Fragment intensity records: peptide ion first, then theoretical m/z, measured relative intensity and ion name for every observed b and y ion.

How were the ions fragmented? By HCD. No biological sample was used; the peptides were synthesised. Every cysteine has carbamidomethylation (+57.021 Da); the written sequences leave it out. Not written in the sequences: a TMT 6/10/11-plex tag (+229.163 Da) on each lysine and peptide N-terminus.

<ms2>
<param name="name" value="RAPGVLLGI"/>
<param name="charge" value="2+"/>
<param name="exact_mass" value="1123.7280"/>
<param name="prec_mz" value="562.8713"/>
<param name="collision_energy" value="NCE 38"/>
<mz>132.102 189.123 302.207 306.195 355.729 386.271 412.271 457.308 468.813 497.324 611.383 668.434 710.451 823.535 936.619 993.641</mz>
<intensity>9.0 22.0 7.0 7.0 30.0 9.0 100.0 5.0 59.0 39.0 4.0 3.0 29.0 41.0 8.0 6.0</intensity>
<assignment>"y1" "y2" "y3" "b4++" "b5++" "b1" "b6++" "b2" "b7++" "b8++" "b4" "y7" "b5" "b6" "b7" "b8"</assignment>
</ms2>

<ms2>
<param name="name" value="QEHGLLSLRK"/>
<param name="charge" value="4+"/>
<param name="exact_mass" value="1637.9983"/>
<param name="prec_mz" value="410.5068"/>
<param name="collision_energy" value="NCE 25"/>
<mz>312.669 341.180 358.229 366.750 376.276 384.919 397.722 421.917 423.292 454.264 479.834 487.271 497.780 508.345 576.874 624.330 641.396 681.352</mz>
<intensity>28.0 18.0 6.0 3.0 13.0 14.0 8.0 4.0 19.0 4.0 17.0 27.0 3.0 100.0 7.0 1.0 3.0 1.0</intensity>
<assignment>"b3++" "b4++" "b1" "y4++" "y1" "y8+++" "b5++" "b9+++" "y5++" "b6++" "y6++" "b2" "b7++" "y7++" "y8++" "b3" "y9++" "b4"</assignment>
</ms2>

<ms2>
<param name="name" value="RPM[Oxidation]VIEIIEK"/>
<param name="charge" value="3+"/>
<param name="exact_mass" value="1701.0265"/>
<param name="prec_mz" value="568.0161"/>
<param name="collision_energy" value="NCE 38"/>
<mz>193.639 309.705 315.683 365.218 376.276 386.271 421.760 486.281 487.310 505.318 542.823 599.365 618.402 663.886 729.428 731.486 842.512 860.529 971.555 973.613 1072.682 1084.639 1197.723 1326.765</mz>
<intensity>3.0 5.0 3.0 7.0 61.0 11.0 7.0 42.0 10.0 100.0 18.0 6.0 70.0 2.0 1.0 25.0 4.0 19.0 8.0 6.0 2.0 4.0 1.0 1.0</intensity>
<assignment>"b1++" "y3++" "b3++" "b4++" "y1" "b1" "b5++" "b6++" "y6++" "y2" "b7++" "b8++" "y3" "b9++" "b4" "y4" "b5" "y5" "b6" "y6" "y7" "b7" "b8" "b9"</assignment>
</ms2>

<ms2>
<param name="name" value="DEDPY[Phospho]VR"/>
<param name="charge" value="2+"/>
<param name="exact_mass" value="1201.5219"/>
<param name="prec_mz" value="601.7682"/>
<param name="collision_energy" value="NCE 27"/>
<mz>175.119 345.197 474.240 589.267 614.270 729.297 858.339 929.349 1028.417</mz>
<intensity>12.0 5.0 4.0 100.0 93.0 3.0 1.0 3.0 5.0</intensity>
<assignment>"y1" "b1" "b2" "b3" "y4" "y5" "y6" "b5" "b6"</assignment>
</ms2>

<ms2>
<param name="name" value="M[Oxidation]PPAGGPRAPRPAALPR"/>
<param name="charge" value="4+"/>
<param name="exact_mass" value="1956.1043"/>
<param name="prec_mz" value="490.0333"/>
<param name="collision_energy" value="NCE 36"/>
<mz>175.119 312.695 377.206 385.256 401.247 420.255 439.272 445.250 456.293 462.941 474.791 495.292 505.276 524.959 527.643 540.795 562.654 624.383 642.348 658.389 693.907 699.370 742.434 756.391 790.960 843.477</mz>
<intensity>17.0 16.0 39.0 6.0 4.0 3.0 12.0 10.0 22.0 3.0 77.0 32.0 1.0 3.0 100.0 2.0 6.0 59.0 2.0 2.0 2.0 1.0 9.0 1.0 10.0 1.0</intensity>
<assignment>"y1" "y6++" "b1" "y3" "y11+++" "y12+++" "y8++" "b11+++" "y4" "y14+++" "y9++" "y15+++" "b8++" "b14+++" "y16+++" "b9++" "b15+++" "y6" "b4" "y13++" "y14++" "b5" "y15++" "b6" "y16++" "b15++"</assignment>
</ms2>